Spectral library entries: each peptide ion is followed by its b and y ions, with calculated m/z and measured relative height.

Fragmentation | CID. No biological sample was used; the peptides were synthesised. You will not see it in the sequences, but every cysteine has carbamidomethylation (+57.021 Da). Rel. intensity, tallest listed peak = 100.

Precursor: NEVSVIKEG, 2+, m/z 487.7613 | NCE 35
205.0819 <8> y2+;
244.0928 <50> b2+;
333.1768 <31> y3+;
343.1612 <64> b3+;
385.7240 <3> b7++;
430.1932 <11> b4+;
446.2609 <31> y4+;
450.2453 <30> b8++;
529.2617 <7> b5+;
545.3293 <16> y5+;
632.3614 <100> y6+;
642.3457 <21> b6+;
731.4298 <73> y7+;
770.4407 <14> b7+

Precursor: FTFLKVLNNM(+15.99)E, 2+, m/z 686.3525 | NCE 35
249.1234 <4> b2+;
295.0958 <10> y2+;
396.1918 <5> b3+;
409.1388 <16> y3+;
425.2653 <1> b7++;
482.2867 <2> b8++;
488.7602 <8> y8++;
509.2758 <12> b4+;
523.1817 <66> y4+;
539.3082 <4> b9++;
562.2944 <10> y9++;
612.8183 <24> y10++;
636.2657 <17> y5+;
637.3708 <18> b5+;
735.3342 <21> y6+;
736.4392 <25> b6+;
849.5233 <100> b7+;
863.4291 <25> y7+;
963.5662 <24> b8+;
976.5132 <12> y8+;
1077.6091 <6> b9+;
1123.5817 <14> y9+;
1224.6293 <2> y10+

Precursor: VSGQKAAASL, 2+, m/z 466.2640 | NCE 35
187.1077 <37> b2+;
219.1339 <66> y2+;
290.1711 <17> y3+;
344.7030 <3> y7++;
357.2007 <6> b8++;
361.2082 <6> y4+;
372.1878 <23> b4+;
373.2138 <23> y8++;
400.7167 <83> b9++;
416.7298 <17> y9++;
432.2453 <9> y5+;
500.2827 <6> b5+;
560.3402 <20> y6+;
571.3198 <11> b6+;
642.3569 <43> b7+;
688.3988 <17> y7+;
713.3940 <100> b8+;
745.4203 <97> y8+;
800.4261 <46> b9+;
832.4523 <23> y9+

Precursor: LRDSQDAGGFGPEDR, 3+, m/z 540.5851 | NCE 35
175.1190 <2> y1+;
258.6243 <15> y4++;
270.1924 <1> b2+;
287.1350 <13> y5++;
290.1459 <3> y2+;
300.6586 <2> b5++;
358.1721 <3> b6++;
360.6692 <24> y6++;
385.2194 <10> b3+;
389.1799 <16> y7++;
393.6907 <17> b7++;
417.6907 <22> y8++;
419.1885 <7> y3+;
422.2014 <10> b8++;
450.7121 <15> b9++;
453.2092 <13> y9++;
472.2514 <3> b4+;
510.7227 <34> y10++;
516.2413 <55> y4+;
524.2463 <96> b10++;
552.7571 <25> b11++;
573.2627 <100> y5+;
574.7520 <33> y11++;
600.3100 <3> b5+;
601.2834 <2> b12++;
618.2680 <2> y12++;
665.8047 <3> b13++;
675.7815 <2> y13++;
715.3369 <5> b6+;
720.3311 <18> y6+;
723.3182 <3> b14++;
753.8320 <2> y14++;
777.3526 <8> y7+;
786.3741 <9> b7+;
834.3741 <24> y8+;
843.3955 <11> b8+;
900.4170 <11> b9+;
1047.4854 <6> b10+;
1104.5068 <2> b11+

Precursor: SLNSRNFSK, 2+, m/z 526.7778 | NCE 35
201.1234 <17> b2+;
234.1448 <22> y2+;
315.1663 <3> b3+;
326.1823 <2> y5++;
336.6748 <2> b6++;
369.6983 <6> y6++;
381.2133 <12> y3+;
402.1983 <4> b4+;
410.2090 <4> b7++;
426.7198 <82> y7++;
453.7250 <8> b8++;
483.2618 <33> y8++;
495.2562 <25> y4+;
558.2994 <14> b5+;
651.3573 <11> y5+;
672.3423 <21> b6+;
738.3893 <38> y6+;
819.4108 <75> b7+;
852.4323 <91> y7+;
906.4428 <100> b8+

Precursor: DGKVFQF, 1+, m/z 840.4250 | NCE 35
294.1448 <6> y2+;
301.1506 <5> b3+;
400.2191 <68> b4+;
441.2133 <8> y3+;
540.2817 <2> y4+;
547.2875 <88> b5+;
668.3766 <13> y5+;
675.3461 <100> b6+;
725.3981 <53> y6+

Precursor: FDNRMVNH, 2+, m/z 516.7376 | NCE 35
156.0768 <10> y1+;
263.1026 <2> b2+;
270.1197 <12> y2+;
328.6685 <2> y5++;
369.1881 <5> y3+;
377.1456 <41> b3+;
382.1814 <1> b6++;
385.6899 <100> y6++;
439.2029 <2> b7++;
443.2034 <12> y7++;
533.2466 <4> b4+;
656.3297 <2> y5+;
664.2872 <7> b5+;
763.3556 <30> b6+;
770.3726 <4> y6+;
877.3985 <55> b7+;
885.3995 <2> y7+

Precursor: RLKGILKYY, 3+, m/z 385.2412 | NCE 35
135.5999 <28> b2++;
182.0812 <28> y1+;
199.6473 <4> b3++;
228.1581 <6> b4++;
270.1924 <100> b2+;
284.7001 <20> b5++;
293.6654 <7> y4++;
341.2421 <7> b6++;
345.1445 <20> y2+;
350.2074 <11> y5++;
398.2874 <56> b3+;
405.2896 <61> b7++;
442.7657 <7> y7++;
455.3089 <11> b4+;
473.2395 <37> y3+;
486.8213 <49> b8++;
499.3077 <2> y8++;
568.3929 <9> b5+;
586.3235 <65> y4+;
681.4770 <11> b6+;
699.4076 <4> y5+;
756.4291 <7> y6+

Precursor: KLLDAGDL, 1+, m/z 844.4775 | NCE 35
355.2704 <11> b3+;
375.1874 <3> y4+;
470.2973 <35> b4+;
490.2144 <3> y5+;
541.3344 <20> b5+;
598.3559 <14> b6+;
603.2985 <12> y6+;
713.3828 <100> b7+;
716.3825 <8> y7+